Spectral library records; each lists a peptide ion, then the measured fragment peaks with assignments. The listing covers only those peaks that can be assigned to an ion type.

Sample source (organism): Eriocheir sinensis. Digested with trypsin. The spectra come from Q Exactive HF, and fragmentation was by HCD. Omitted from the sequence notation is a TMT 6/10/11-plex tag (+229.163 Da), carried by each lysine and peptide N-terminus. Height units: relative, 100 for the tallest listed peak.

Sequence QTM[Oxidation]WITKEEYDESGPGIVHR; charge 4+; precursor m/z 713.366
(102.06 17) <Imm-E>
(110.07 20) <Imm-H>
(136.08 34) <Imm-Y>
(155.08 20) <int. GP>
(156.59 6) <y2++>
(159.09 100) <Imm-W>
(175.12 50) <y1>
(212.10 7) <int. GPG>
(217.08 6) <int. ES>
(230.17 40) <intact tag>
(245.08 12) <int. DE>
(268.17 6) <int. PGI>
(279.10 8) <int. YD>
(295.15 8) <y2-NH3>
(312.18 25) <y2>
(330.23 5) <a1>
(339.71 88) <y6++>
(358.23 15) <b1>
(368.22 34) <y7++>
(408.14 5) <int. EYD>
(411.25 62) <y3>
(411.73 15) <y8++>
(441.27 7) <b2-H2O>
(441.30 7) <int. TK-H2O>
(459.28 18) <b2>
(459.31 11) <int. TK>
(467.25 5) <y9-H2O++>
(487.31 5) <int. KE>
(524.33 23) <y4>
(542.31 14) <b3-CH4SO>
(581.35 59) <y5>
(588.35 18) <int. TKE>
(606.31 88) <b3>
(678.40 84) <y6>
(682.39 28) <b7++>
(717.40 19) <int. TKEE>
(728.39 9) <b4-CH4SO>
(735.43 53) <y7>
(746.91 19) <b8++>
(764.39 8) <a4>
(792.39 67) <b4>
(811.44 34) <b9++>
(822.46 48) <y8>
(892.97 13) <b10++>
(905.47 12) <b5>
(922.96 9) <y14++>
(933.49 9) <y9-H2O>
(950.48 31) <b11++>
(951.49 31) <y9>
(964.50 8) <y15-H2O++>
(973.49 57) <y15++>
(1015.00 18) <b12++>
(1030.03 8) <y16++>
(1058.51 14) <b13++>
(1066.53 13) <y10>
(1078.02 5) <b14-H2O++>
(1078.52 9) <b14-NH3++>
(1087.03 24) <b14++>
(1123.07 7) <y17++>
(1164.06 6) <b16++>
(1229.59 10) <y11>
ID confidence: near certain, 99%